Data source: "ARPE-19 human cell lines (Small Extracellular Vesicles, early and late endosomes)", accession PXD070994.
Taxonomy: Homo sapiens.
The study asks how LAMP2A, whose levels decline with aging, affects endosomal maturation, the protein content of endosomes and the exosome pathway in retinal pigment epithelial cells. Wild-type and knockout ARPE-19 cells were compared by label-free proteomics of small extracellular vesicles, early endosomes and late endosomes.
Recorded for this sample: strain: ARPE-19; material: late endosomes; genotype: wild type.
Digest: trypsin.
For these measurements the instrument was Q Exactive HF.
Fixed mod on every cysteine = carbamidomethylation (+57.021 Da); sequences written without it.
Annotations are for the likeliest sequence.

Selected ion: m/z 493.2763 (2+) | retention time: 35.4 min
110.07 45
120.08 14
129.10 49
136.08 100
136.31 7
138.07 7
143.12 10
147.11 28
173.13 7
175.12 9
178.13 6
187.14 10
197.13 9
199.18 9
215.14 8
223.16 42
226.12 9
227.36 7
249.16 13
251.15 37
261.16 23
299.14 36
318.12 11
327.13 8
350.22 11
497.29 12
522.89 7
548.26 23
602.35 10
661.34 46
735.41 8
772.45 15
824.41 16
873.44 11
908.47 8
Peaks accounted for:
y1	147.11
y2	261.16
y6	735.41
b2	251.15
b3	350.22
b4	497.29
y1-H2O	129.10
a2	223.16
imm H	110.07
imm F	120.08
Suggested sequence: HLVFIDNK, 0.99
Mass error: -1.2 ppm; Share of listed intensity explained: 40%; Bonds covered: 5 of 7; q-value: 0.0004; Protein match: Golgi-associated kinase 1B (GASK1B, Q6UWH4); Location: 424-431; Taxon: Homo sapiens; Observed mass: 984.538 Da; Order not fixed by the main ion series: H1-L2, I5-D6